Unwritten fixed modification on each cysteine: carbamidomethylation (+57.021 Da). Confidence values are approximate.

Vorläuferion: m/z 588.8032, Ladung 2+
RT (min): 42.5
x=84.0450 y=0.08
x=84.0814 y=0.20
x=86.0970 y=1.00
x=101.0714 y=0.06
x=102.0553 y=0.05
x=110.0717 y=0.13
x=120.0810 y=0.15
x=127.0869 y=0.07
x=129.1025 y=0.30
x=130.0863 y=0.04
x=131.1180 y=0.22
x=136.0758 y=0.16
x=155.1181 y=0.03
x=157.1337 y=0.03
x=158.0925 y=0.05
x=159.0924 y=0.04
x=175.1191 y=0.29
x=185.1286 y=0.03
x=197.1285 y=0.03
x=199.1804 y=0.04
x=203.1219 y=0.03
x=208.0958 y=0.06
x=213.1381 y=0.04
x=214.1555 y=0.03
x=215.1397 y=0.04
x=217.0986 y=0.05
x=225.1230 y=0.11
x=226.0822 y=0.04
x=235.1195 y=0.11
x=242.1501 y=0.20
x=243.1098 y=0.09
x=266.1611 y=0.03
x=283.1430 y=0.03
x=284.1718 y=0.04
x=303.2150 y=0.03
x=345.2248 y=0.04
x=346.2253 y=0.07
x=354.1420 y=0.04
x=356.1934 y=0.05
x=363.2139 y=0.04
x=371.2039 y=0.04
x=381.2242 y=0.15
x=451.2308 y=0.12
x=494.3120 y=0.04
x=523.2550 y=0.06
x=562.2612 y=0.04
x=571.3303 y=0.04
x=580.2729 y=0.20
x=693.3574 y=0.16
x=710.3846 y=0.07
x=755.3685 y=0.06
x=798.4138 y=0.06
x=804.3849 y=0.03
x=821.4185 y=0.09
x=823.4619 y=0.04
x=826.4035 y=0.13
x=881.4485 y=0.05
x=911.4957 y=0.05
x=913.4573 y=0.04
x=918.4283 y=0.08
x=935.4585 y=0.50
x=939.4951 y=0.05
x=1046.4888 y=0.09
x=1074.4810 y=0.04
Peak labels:
immonium E-18: 84.0450
immonium L/I: 86.0970
immonium Q: 101.0714
immonium E: 102.0553
immonium F: 120.0810
y1-17: 158.0925
y1: 175.1191
a2: 214.1555
b2-17: 225.1230
b2: 242.1501
int QN: 243.1098
b3: 356.1934
y3: 451.2308
y8-18(2+): 523.2550
y4-18: 562.2612
y4: 580.2729
y5: 693.3574
y6-17: 804.3849
y6: 821.4185
y7-17: 918.4283
y7: 935.4585
y8-17: 1046.4888
Proposed peptide: LQNQIEFER (prob. 99%)
Mods: none
Chemical formula: C51H81N15O17
Mass error: -1.4 ppm
Precursor neutral mass: 1175.592 Da
Further peaks fit a co-eluting peptide: VRDPETGAIITDIPHK, charge 3, m/z 587.99; its peaks: y2 284.1718, b3 371.2039, y3 381.2242, y4 494.3120, y6 710.3846, b7 755.3685, b8 826.4035, b9 939.4951

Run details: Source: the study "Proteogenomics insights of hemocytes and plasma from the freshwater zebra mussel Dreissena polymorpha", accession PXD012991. The sample was obtained from Dreissena polymorpha. The proteins had been digested by trypsin. The data come from Q Exactive.